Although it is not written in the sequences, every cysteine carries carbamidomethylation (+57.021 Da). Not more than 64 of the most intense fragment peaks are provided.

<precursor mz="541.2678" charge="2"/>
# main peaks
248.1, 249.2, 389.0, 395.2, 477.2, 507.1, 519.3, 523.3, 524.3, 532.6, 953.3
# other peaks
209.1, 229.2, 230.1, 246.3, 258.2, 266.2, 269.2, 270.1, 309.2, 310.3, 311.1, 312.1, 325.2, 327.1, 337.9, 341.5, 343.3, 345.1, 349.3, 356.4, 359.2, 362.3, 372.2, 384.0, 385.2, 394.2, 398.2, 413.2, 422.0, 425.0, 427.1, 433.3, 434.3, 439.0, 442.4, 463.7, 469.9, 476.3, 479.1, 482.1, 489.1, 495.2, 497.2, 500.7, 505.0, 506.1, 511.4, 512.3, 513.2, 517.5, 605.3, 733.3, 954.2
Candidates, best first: {"KGYQTDVDR": "90%"}
Modified residues: none; Elemental formula: C45H72N14O17; Theoretical neutral mass: 1080.5200 Da; Mass error: +1.0 ppm; Source protein: Probable metal-binding protein YrpE (yrpE, O05410); Protein positions: 135-143; Order not fixed by the main ion series: G2-Y3, T5-D6, V7-R9
Peaks accounted for:
mz,ion
389.0,y(3)+
605.3,y(5)+
733.3,y(6)+
953.3,y(8)+
349.3,b(3)+
477.2,b(4)+
532.6,precursor-H2O++
954.2,y(8)+ isotope

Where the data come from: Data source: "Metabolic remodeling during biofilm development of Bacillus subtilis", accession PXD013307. Sample: Bacillus subtilis subsp. subtilis NCIB 3610 = ATCC 6051 = DSM 10. Conditions of this sample: strain: NCIB 3610; material: pellicle biofilm cells; time: 32 h. Proteins were cut into peptides with trypsin. Fragment ions were generated by HCD. Fragments were measured at unit resolution, so match them within 0.5 m/z.